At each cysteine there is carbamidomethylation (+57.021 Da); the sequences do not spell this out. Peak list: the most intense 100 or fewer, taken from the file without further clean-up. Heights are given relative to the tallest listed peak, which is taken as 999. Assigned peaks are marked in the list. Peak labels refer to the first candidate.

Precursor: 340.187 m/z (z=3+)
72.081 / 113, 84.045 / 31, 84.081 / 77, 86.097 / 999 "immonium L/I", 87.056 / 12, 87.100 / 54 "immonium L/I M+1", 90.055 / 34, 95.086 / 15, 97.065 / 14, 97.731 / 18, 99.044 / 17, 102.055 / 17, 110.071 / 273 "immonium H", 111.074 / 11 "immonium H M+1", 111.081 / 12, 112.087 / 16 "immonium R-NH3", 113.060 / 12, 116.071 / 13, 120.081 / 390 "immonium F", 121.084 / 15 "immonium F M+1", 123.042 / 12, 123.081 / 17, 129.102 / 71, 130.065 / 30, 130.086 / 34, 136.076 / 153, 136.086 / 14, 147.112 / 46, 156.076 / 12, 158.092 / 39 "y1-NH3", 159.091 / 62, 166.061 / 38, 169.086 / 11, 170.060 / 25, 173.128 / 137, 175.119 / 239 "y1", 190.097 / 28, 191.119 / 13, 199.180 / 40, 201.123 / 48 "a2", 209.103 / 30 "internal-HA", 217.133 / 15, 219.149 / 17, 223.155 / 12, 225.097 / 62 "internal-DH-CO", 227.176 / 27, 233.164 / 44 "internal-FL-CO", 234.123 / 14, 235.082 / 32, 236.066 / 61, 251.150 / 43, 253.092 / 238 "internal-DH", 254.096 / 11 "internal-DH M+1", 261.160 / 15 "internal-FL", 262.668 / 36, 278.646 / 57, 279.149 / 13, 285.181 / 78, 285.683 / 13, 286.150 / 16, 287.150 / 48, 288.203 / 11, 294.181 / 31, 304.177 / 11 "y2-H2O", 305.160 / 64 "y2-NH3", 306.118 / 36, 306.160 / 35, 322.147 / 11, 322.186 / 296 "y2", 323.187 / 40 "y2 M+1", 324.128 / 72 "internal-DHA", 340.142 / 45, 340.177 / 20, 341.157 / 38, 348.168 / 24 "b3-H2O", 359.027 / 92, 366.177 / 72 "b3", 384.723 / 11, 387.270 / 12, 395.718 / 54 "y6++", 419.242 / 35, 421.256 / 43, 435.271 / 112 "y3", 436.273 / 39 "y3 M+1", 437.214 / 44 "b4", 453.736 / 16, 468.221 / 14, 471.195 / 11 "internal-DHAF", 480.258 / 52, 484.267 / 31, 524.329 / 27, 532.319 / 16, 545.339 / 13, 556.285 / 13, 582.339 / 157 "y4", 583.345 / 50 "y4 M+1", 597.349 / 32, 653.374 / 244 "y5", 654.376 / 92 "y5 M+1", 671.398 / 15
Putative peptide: LDHAFLFR (confident)
Modified residues: none; Formula: C49H71N13O11; Intensity explained: 63%; Backbone bonds with an ion: 6 of 7; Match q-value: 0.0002; Source protein: Calcium-dependent secretion activator 2 (Cadps2, Q8BYR5); Protein's organism: Mus musculus

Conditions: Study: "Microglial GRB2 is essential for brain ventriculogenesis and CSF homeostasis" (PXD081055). organism=Mus musculus. Experimental condition: material: whole brain; genotype: wild type (Grb2 fl/fl control). The proteins underwent trypsin digestion. Recorded with HCD fragmentation (instrument: Q Exactive Plus).